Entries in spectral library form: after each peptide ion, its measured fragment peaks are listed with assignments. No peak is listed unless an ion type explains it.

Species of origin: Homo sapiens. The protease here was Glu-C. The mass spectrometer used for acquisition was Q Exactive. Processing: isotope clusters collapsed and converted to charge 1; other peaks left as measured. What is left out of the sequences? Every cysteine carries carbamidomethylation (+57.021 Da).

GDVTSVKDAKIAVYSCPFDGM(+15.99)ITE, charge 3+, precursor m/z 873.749
[
[187.144,72] int. IT-CO
[205.064,80] int. GM(+15.99)
[215.139,162] int. IT
[231.097,234] y2-H2O
[249.108,999] y2
[272.123,151] b3
[320.091,113] int. DGM(+15.99)
[360.154,283] int. PFD
[373.171,154] b4
[417.175,206] int. PFDG
[442.193,142] b5-H2O
[520.185,63] int. CPFD
[541.262,176] b6-H2O
[559.273,103] b6
[564.211,138] int. PFDGM(+15.99)
[677.296,95] int. PFDGM(+15.99)I
[802.394,137] b8
[925.394,129] y8
[1001.524,104] b10
[1114.607,117] b11
[1185.648,132] b12
[1256.718,89] a13
[1284.716,270] b13
[1419.780,56] a14
[1447.777,157] b14
[1534.808,75] b15
[1666.847,54] a16
[1677.822,114] b16-NH3
[1694.847,293] b16
[1938.950,120] b18
[2053.992,236] b19
[2111.009,341] b20
[2240.027,60] b21-H2O
[2258.044,208] b21
]
Assignment confidence: confident, 99%

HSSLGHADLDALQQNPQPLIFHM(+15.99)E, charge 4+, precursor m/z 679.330
[
[198.124,32] int. PQ-CO
[211.144,27] int. PL
[225.098,55] b2
[226.118,192] int. PQ
[242.150,24] int. LQ
[243.109,36] int. QN
[257.124,27] int. QQ
[285.134,43] int. FH
[295.095,41] y2
[324.228,26] int. PLI
[368.155,49] y3-CH4SO
[432.154,120] y3
[482.236,30] b5
[515.224,35] y4-CH4SO
[579.222,110] y4
[591.297,24] a6
[600.290,30] b12-H2O++
[608.355,83] int. PLIFH
[619.294,75] b6
[628.310,30] y5-CH4SO
[690.331,46] b7
[692.306,58] y5
[755.393,31] int. PLIFHM(+15.99)
[785.868,19] b15-NH3++
[805.358,94] b8
[838.446,233] y7-CH4SO
[902.443,528] y7
[918.442,69] b9
[1013.477,27] y8-NH3
[1015.459,88] b10-H2O
[1033.469,498] b10
[1063.557,67] y9-CH4SO
[1076.511,64] a11
[1086.495,130] b11-H2O
[1104.506,999] b11
[1110.527,19] y9-NH3
[1127.554,158] y9
[1189.596,90] a12
[1199.575,20] b12-H2O
[1217.592,366] b12
[1327.641,40] b13-H2O
[1345.649,238] b13
[1455.692,33] b14-H2O
[1473.709,90] b14
[1570.724,20] b15-NH3
[1571.718,23] b15-NH3 isotope
[1587.753,63] b15
[1684.805,28] b16
]
Assignment confidence: confident, 99%

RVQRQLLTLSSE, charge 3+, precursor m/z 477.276
[
[102.055,281] Imm-E
[120.081,33] b2-NH3++
[130.050,373] y1-H2O
[147.076,46] int. SS-CO
[148.060,976] y1
[157.061,30] int. SS-H2O
[173.128,79] int. LS-CO
[175.071,51] int. SS
[201.124,38] int. LS
[217.082,181] y2-H2O
[235.092,509] y2
[304.113,33] y3-H2O
[651.368,42] b5-NH3
[668.392,43] b5
[753.484,44] a6
[764.450,54] b6-NH3
[781.478,112] b6
[866.567,128] a7
[894.561,211] b7
[967.615,285] a8
[977.597,376] b8-H2O
[978.587,55] b8-NH3
[995.610,999] b8
[1080.699,841] a9
[1090.678,94] b9-H2O
[1108.695,609] b9
[1167.732,729] a10
[1177.715,779] b10-H2O
[1195.726,801] b10
[1254.763,714] a11
[1264.747,429] b11-H2O
[1282.759,252] b11
]
Assignment confidence: confident, 99%

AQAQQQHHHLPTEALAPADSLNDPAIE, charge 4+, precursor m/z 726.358
[
[200.103,23] b2
[228.134,28] int. LN
[231.097,23] int. TE
[261.144,124] y2
[282.181,24] int. LAP
[284.124,101] int. PAD
[371.155,51] int. PADS
[398.167,23] int. NDPA
[399.188,42] int. PTEA
[429.234,58] y4
[512.274,27] int. PTEAL
[583.310,35] int. PTEALA
[598.283,53] int. PADSLN
[929.437,36] b8
[1066.492,30] b9
[1151.581,38] a10
[1179.576,203] b10
[1478.725,26] a13
[1488.702,29] b13-H2O
[1506.719,261] b13
[1559.740,71] b14-H2O
[1577.756,845] b14
[1662.845,127] a15
[1672.831,29] b15-H2O
[1690.841,657] b15
[1733.880,37] a16
[1744.859,52] b16-NH3
[1761.883,999] b16
[1929.964,67] b18
[2044.997,92] b19
[2114.015,122] b20-H2O
[2227.093,22] b21-H2O
[2359.149,128] b22
[2457.149,47] b23-NH3
[2474.181,152] b23
]
Assignment confidence: confident, 99%